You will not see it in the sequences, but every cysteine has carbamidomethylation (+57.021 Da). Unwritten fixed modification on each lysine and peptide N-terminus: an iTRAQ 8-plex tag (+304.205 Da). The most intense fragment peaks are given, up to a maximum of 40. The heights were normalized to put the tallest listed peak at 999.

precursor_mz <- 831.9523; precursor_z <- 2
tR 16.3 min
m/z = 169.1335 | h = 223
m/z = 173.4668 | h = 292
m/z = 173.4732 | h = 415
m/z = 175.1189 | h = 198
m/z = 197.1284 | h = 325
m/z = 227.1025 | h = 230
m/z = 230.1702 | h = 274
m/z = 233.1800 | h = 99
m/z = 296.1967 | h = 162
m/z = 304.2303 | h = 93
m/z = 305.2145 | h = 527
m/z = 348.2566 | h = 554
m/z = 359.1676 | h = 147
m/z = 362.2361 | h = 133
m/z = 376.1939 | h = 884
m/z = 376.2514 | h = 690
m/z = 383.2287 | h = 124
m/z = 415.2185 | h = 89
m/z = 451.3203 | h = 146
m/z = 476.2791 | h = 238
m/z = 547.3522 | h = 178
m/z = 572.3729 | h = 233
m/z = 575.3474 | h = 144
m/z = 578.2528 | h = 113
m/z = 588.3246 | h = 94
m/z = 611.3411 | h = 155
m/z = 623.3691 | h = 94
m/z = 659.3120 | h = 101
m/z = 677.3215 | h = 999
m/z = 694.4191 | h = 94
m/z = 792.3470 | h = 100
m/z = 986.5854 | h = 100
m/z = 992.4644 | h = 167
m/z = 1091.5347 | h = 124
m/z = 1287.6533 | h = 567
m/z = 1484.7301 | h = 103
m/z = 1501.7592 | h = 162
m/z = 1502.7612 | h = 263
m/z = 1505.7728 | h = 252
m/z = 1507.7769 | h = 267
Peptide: APVVSIDVSDNSR, 99%
Mods: only the fixed ones; Mass error: +0.6 ppm; Intensity explained: 65%; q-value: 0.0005; Protein: Ribosome biogenesis protein YTM1 (YTM1, Q12024); Position in protein: 209-221; Stretches of unproven order: P2-V3, S5-I6, S9-D10, N11-S12
What each peak is:
* 677.3215 = y6
* 376.1939 = y3
* 376.2514 = b1
* 1287.6533 = y12
* 348.2566 = a1
* 305.2145 = tag ion
* 197.1284 = internal-PV
* 572.3729 = b3
* 169.1335 = internal-PV-CO
* 175.1189 = y1
* 992.4644 = y9
* 296.1967 = internal-PVV
* 611.3411 = internal-PVVSID
* 359.1676 = y3-NH3
* 1091.5347 = y10
* 383.2287 = internal-PVVS
* 578.2528 = y5
* 659.3120 = y6-H2O
* 986.5854 = b7
* 792.3470 = y7
* 415.2185 = internal-VSID

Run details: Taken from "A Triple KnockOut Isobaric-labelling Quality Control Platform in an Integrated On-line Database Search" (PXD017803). The analysed material came from Saccharomyces cerevisiae. Digestion of the proteins employed trypsin. The experiment used HCD for fragmentation.